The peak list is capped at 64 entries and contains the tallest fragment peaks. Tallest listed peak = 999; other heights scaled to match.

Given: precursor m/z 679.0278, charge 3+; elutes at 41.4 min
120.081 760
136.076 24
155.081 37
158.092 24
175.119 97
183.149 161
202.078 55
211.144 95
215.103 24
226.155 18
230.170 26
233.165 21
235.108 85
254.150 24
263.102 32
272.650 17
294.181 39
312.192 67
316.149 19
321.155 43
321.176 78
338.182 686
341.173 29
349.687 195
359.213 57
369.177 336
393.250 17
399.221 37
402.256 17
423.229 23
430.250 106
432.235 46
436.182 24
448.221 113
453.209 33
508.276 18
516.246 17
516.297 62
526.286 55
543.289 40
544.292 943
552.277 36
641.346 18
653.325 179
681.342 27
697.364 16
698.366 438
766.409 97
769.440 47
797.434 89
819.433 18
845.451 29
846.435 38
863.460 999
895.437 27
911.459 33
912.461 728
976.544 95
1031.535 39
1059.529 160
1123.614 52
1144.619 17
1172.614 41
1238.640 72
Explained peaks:
ion	m/z
y1 +R	175.119
y2 +Y	338.182
y3 +D	453.209
y4 +V	552.277
y5 +T	653.325
y6 +L	766.409
y7 +P	863.460
y7++	432.235
y8 +L	976.544
y9 +F	1123.614
y10 +D	1238.640
b1 +[+229.1629]-E	359.213
b2 +A	430.250
b3 +N	544.292
b4 +P	641.346
b5 +G	698.366
b6 +V	797.434
b7 +D	912.461
b8 +F	1059.529
b9 +L	1172.614
y1-NH3	158.092
y2-NH3	321.155
y3-NH3	436.182
y7-H2O	845.451
y7-NH3	846.435
y7-H2O++	423.229
b3-H2O	526.286
b5-NH3	681.342
b7-NH3	895.437
a2	402.256
a3	516.297
a6	769.440
a8	1031.535
a9	1144.619
int PG	155.081
int LP-CO	183.149
int LP	211.144
int VD	215.103
int DF-CO	235.108
int PGV	254.150
int DF	263.102
int PLT-H2O	294.181
int PLT	312.192
int TVD	316.149
int PGVD	369.177
int PGVDF	516.246
imm(F)	120.081
imm(Y)	136.076
intact tag	230.170
Top candidate: [+229.1629]-EANPGVDFLPLTVDYR (99%)
Calculated monoisotopic mass: 2034.0625 Da | Precursor mass error: -0.5 ppm | Explained intensity: 91% | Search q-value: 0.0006 | Measured neutral mass: 2034.062 Da

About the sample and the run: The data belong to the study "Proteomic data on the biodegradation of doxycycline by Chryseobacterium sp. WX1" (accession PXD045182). Sample source (organism): Chryseobacterium sp. P567. Sample details: strain: WX1; material: cells; time: 24 h; medium: doxycycline degradation medium. Protease: trypsin. These are HCD spectra acquired on Orbitrap Exploris 480.